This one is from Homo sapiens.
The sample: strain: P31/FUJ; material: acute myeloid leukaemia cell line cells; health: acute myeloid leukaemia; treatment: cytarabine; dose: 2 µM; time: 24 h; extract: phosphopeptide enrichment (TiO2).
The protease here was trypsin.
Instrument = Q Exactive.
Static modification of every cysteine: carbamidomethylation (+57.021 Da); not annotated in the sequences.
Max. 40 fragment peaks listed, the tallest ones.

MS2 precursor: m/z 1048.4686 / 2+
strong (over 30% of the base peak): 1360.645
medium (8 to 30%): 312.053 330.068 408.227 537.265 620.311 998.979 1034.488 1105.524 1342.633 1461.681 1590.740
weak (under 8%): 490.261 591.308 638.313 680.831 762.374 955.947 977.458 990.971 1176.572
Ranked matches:
1) S[Phospho]PGALETPSAAGSQGNTASQGK, 0.90
Modifications: phosphorylation on S1; Cleavages seen: 10 of 21; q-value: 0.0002; From protein: PALM2-AKAP2 fusion protein (PALM2AKAP2, Q9Y2D5); Protein's organism: Homo sapiens; Order not fixed by the main ion series: S1-L5, P8-S9, S13-Q14, G15-N16, A18-K22
Peak annotations: 490.261 = y5; 591.308 = y6; 762.374 = y8; 977.458 = y10; 1034.488 = y11; 1105.524 = y12; 1176.572 = y13; 1360.645 = y15; 680.831 = y15++; 1461.681 = y16; 1590.740 = y17; 1342.633 = y15-H2O; 955.947 = y21-H2O++; 408.227 = b5-H3PO4; 537.265 = b6-H3PO4; 638.313 = b7-H3PO4